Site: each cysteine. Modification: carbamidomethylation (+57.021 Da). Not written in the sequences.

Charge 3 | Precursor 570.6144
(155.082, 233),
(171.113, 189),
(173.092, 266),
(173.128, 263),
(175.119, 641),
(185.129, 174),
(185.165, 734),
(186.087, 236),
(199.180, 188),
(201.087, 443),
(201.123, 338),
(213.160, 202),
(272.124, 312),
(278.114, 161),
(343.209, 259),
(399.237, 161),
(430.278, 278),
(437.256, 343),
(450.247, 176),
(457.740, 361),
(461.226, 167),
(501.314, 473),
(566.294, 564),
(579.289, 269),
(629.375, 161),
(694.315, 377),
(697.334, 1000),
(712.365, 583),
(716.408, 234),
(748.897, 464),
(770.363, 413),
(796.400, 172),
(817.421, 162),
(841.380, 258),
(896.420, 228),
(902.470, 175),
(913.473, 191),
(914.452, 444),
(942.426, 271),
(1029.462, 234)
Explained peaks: 175.119 [y1 +R] | 437.256 [y3 +YV] | 566.294 [y4 +E] | 697.334 [y5 +M] | 796.400 [y6 +V] | 770.363 [y12 2+] | 171.113 [b2 +GL] | 896.420 [b8-H2O]
Peptide call: GLNQRDETVMEYVR
Confidence: fairly confident
Modified residues: none
Chemical formula: C71H116N22O25S
Theoretical neutral mass: 1708.8203 Da
Matched intensity: 28%
Backbone bonds with an ion: 6 of 13
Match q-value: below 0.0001
Stretches of unproven order: G1-L2, N3-T8, Y12-V13

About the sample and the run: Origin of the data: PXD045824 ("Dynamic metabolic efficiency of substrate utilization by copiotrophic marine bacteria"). Species listed for the study: Alteromonas macleodii and Ruegeria pomeroyi DSS-3. Peptides were generated by digestion with trypsin. Measurements were performed with Orbitrap Fusion as the instrument.